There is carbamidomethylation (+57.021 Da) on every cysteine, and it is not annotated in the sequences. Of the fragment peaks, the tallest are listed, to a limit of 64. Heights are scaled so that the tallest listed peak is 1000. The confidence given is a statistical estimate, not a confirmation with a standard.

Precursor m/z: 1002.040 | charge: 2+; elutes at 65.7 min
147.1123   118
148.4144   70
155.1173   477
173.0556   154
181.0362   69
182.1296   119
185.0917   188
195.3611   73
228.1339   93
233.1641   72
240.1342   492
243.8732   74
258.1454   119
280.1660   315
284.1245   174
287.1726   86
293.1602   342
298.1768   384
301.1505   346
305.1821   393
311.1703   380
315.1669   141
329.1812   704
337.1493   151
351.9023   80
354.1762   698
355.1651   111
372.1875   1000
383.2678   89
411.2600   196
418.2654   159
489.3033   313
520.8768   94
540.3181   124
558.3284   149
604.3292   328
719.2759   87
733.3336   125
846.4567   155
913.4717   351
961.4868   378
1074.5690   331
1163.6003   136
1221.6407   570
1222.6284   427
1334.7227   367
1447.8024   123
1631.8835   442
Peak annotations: 147.1123 -> y1 +K; 305.1821 -> y3 +GT; 418.2654 -> y4 +I; 489.3033 -> y5 +A; 604.3292 -> y6 +D; 846.4567 -> y8 +EL; 961.4868 -> y9 +D; 1074.5690 -> y10 +I; 1221.6407 -> y11 +F; 1334.7227 -> y12 +I; 1447.8024 -> y13 +I; 1631.8835 -> y15 +PS; 173.0556 -> b1 +[Carbamyl]-E; 301.1505 -> b2 +K; 372.1875 -> b3 +A; 287.1726 -> y3-H2O; 284.1245 -> b2-NH3; 354.1762 -> b3-H2O; 355.1651 -> b3-NH3; 185.0917 -> PS internal; 280.1660 -> PSI-H2O internal; 298.1768 -> PSI internal; 411.2600 -> PSII internal; 558.3284 -> PSIIF internal
Candidate: [Carbamyl]-EKAPSIIFIDELDAIGTK [0.99]
Calculated monoisotopic mass: 2002.0623 Da
Share of listed intensity explained: 60%
Backbone bonds with an ion: 14 of 17
Protein: 26S proteasome regulatory subunit 6A (PSMC3, P17980)
Species: Homo sapiens
Residues whose order the peaks leave open: P4-S5, E11-L12, G16-T17

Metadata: Organism: Homo sapiens. Sample details: material: lung tissue; clinical group: lung squamous cell carcinoma tumor; method: label-free LC-MS/MS, Q Exactive, basic reversed-phase fractionation; fraction: bRPLC fraction 12. Proteins were cut into peptides with trypsin. MS/MS fragmentation: HCD.